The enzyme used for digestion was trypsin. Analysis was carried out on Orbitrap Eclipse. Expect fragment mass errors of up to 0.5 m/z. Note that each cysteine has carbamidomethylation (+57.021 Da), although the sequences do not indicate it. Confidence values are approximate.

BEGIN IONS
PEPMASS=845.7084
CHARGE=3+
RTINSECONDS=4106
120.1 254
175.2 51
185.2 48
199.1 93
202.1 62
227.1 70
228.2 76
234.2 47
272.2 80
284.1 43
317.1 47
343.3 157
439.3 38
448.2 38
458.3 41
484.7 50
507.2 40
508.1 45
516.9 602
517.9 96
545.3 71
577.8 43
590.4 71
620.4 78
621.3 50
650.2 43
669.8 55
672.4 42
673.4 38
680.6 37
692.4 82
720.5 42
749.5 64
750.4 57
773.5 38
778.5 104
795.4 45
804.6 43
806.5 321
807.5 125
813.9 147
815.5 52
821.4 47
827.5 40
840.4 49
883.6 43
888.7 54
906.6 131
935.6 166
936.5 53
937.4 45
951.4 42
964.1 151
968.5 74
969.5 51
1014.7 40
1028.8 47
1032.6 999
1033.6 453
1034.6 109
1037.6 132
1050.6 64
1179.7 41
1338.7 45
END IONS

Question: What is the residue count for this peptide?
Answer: 23 amino acid residues.

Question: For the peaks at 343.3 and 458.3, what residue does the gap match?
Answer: Delta = 115.0; match: aspartate (D) (residue mass 115.0).

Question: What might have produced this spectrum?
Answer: INTQYSNM[Oxidation]VSDSFPEGGFSDAPR, probability 0.99

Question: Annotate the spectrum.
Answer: 175.2 is y1, 272.2 is y2, 343.3 is y3, 458.3 is y4, 545.3 is y5, 692.4 is y6, 749.5 is y7, 806.5 is y8, 935.6 is y9, 1032.6 is y10, 516.9 is y10 2+, 1179.7 is y11, 590.4 is y11 2+, 228.2 is b2, 620.4 is b5, 821.4 is b7, 968.5 is b8, 439.3 is b4-H2O, 951.4 is b8-NH3, 1050.6 is b9-NH3, 120.1 is immonium F, 807.5 is y8 M+1, 936.5 is y9 M+1, 969.5 is b8 M+1, 1033.6 is y10 M+1